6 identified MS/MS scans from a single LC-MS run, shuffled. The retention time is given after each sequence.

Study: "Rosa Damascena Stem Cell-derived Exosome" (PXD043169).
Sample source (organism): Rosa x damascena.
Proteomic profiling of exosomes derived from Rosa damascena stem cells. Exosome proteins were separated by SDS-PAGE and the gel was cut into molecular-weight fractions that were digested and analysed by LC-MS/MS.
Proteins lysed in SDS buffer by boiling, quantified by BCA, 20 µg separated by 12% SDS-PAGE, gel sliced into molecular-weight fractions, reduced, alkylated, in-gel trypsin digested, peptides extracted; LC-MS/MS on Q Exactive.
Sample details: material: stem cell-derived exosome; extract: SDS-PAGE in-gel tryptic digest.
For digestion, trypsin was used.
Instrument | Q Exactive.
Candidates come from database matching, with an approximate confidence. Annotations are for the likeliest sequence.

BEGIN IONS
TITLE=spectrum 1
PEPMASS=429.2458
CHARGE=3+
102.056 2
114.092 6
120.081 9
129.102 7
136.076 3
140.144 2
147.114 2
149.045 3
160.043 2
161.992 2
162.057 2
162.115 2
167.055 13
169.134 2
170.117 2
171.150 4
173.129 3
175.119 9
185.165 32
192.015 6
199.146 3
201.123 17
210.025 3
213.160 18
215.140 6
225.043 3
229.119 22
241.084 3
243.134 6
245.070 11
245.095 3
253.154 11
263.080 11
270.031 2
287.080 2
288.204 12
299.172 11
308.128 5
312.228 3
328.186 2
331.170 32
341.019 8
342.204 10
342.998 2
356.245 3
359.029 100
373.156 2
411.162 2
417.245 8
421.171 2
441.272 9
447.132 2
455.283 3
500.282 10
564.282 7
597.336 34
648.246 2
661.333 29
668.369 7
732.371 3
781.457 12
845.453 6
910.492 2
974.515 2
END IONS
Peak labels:
597.336  y5-CH4SO
185.165  a2
331.170  y5++
661.333  y5
213.160  b2
781.457  y7-CH4SO
288.204  y2
299.172  y5-CH4SO++
500.282  y4-CH4SO
342.204  internal VEL
441.272  b4
175.119  y1
417.245  y3
564.282  y4
668.369  y6-CH4SO
845.453  y7
312.228  b3
732.371  y6
328.186  internal VVE
102.056  immonium E
Putative peptide: LVVELAPM(ox)EIR 99%
Recorded at 82.1 min

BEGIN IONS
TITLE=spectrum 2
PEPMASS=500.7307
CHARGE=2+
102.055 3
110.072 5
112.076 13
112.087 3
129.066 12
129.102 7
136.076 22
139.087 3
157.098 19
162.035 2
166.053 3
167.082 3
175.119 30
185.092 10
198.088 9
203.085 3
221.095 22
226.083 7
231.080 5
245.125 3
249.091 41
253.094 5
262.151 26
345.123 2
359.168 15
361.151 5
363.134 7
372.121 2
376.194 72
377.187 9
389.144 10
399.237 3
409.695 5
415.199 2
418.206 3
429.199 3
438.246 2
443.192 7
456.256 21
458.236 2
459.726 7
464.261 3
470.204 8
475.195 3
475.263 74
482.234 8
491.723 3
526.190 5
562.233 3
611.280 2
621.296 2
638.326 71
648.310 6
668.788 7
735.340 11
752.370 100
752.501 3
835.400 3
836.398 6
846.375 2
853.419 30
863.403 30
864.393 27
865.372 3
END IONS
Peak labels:
752.370  y6
475.263  y4
376.194  y3
638.326  y5
249.091  b2
853.419  y7
175.119  y1
262.151  y2
221.095  a2
136.076  immonium Y
359.168  y3-NH3
735.340  y6-NH3
185.092  b2-CH4SO
363.134  b3
836.398  y7-NH3
231.080  b2-H2O
245.125  y2-NH3
491.723  precursor-H2O++
835.400  y7-H2O
418.206  y7-H2O++
112.087  immonium R-NH3
458.236  y4-NH3
345.123  b3-H2O
621.296  y5-NH3
Putative peptide: M(ox)TNYVNSR 99%
Recorded at 21.5 min

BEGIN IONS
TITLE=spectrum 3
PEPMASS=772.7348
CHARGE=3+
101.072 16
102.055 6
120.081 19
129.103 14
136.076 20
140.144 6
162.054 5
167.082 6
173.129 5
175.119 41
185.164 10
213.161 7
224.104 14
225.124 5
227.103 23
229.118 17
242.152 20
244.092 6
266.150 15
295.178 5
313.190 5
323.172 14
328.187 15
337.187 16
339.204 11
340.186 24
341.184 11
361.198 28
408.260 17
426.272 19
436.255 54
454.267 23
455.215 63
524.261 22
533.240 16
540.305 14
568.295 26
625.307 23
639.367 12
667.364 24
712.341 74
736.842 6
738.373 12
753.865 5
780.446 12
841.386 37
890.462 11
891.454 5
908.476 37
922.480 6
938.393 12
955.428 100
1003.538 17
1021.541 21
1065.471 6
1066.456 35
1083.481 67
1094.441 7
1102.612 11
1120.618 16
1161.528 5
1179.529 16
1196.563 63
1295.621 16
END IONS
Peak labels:
955.428  y7
712.341  y5
1083.481  y8
455.215  internal PEID
1196.563  y9
436.255  b5-H2O
175.119  y1
841.386  y6
908.476  b9
1066.456  y8-NH3
361.198  y2
568.295  internal PEIDL
667.364  internal PEIDLV
340.186  internal PEI
227.103  internal PE
454.267  b5
625.307  y4
524.261  y3
1021.541  b10
136.076  immonium Y
242.152  internal LQ
426.272  a5
229.118  internal ID
1003.538  b10-H2O
1179.529  y9-NH3
1295.621  y10
101.072  immonium Q
533.240  y8-H2O++
337.187  b4-H2O
1120.618  b11
328.187  internal DLV
938.393  y7-NH3
341.184  internal GPSV
1102.612  b11-H2O
890.462  b9-H2O
185.164  internal LV-CO
213.161  internal LV
102.055  immonium E
1065.471  y8-H2O
244.092  internal NE
753.865  y12-NH3++
Putative peptide: LGPSVPEIDLVLQNESTYWR 99%
Recorded at 107.7 min

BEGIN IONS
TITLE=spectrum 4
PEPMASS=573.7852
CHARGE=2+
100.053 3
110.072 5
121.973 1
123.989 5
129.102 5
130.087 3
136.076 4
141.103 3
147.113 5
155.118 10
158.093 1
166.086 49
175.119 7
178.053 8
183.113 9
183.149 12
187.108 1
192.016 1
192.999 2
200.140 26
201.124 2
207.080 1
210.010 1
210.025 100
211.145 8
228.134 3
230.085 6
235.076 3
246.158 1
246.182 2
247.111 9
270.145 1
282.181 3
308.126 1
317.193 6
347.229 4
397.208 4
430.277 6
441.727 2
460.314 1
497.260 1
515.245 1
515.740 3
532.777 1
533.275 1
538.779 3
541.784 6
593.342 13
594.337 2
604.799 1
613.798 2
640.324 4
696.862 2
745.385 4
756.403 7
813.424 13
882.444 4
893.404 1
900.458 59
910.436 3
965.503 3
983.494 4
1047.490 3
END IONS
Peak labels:
900.458  y8
813.424  y7
593.342  y5
247.111  b2
183.113  b2-CH4SO
756.403  y6
175.119  y1
541.784  precursor-CH4SO++
317.193  y3
430.277  y4
882.444  y8-H2O
983.494  y9-CH4SO
136.076  immonium Y
515.740  y9-NH3++
1047.490  y9
441.727  y8-H2O++
246.158  y2
308.126  internal SGY
158.093  y1-NH3
515.245  y9-H2O++
270.145  b3-CH4SO
Putative peptide: VM(ox)SGYYLAAR 99%
Recorded at 53.1 min

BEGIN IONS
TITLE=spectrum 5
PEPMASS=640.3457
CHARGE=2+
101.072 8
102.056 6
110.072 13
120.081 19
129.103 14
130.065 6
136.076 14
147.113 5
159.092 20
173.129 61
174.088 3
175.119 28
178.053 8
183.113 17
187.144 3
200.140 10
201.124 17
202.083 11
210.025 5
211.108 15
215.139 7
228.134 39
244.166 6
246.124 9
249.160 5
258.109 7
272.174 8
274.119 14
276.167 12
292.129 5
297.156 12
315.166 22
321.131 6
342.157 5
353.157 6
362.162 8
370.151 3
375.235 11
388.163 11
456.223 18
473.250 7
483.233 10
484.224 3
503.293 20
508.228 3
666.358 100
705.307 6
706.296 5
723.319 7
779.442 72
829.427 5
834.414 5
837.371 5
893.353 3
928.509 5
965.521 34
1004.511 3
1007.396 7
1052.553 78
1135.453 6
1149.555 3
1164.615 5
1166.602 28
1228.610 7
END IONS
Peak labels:
666.358  y5
1052.553  y8
779.442  y6
173.129  internal VT-CO
228.134  b2
965.521  y7
175.119  y1
1166.602  y9
315.166  b3
159.092  immonium W
503.293  y4
201.124  internal VT
183.113  internal VT-H2O
211.108  b2-NH3
274.119  internal SW
136.076  immonium Y
297.156  b3-H2O
276.167  y2
375.235  y3
388.163  internal NSW
202.083  internal NS
200.140  a2
483.233  b4-H2O
246.124  internal SW-CO
101.072  immonium Q
292.129  internal YQ
484.224  b4-NH3
174.088  internal NS-CO
370.151  internal NSW-H2O
Putative peptide: INSWIYQVTR 99%
Recorded at 88.3 min

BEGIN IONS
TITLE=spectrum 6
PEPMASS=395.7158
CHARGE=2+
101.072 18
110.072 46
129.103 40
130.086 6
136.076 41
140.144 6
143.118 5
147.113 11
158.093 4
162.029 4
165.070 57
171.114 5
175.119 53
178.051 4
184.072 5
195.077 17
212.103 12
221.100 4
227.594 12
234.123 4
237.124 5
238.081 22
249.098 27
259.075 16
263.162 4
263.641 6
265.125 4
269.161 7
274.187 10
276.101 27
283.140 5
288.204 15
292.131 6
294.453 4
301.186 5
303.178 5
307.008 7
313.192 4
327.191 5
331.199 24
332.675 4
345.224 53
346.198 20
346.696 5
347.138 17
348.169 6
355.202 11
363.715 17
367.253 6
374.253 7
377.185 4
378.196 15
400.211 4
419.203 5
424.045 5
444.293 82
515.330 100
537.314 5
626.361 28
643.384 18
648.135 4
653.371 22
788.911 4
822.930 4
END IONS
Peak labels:
515.330  y5
444.293  y4
345.224  y3
175.119  y1
626.361  y6-NH3
276.101  b2
101.072  immonium Q
643.384  y6
347.138  b3
363.715  precursor-CH4SO++
259.075  b2-NH3
212.103  b2-CH4SO
274.187  y2
143.118  internal AV-CO
171.114  internal AV
283.140  b3-CH4SO
158.093  y1-NH3
Putative peptide: M(ox)QAVAVR 99%
Recorded at 17.0 min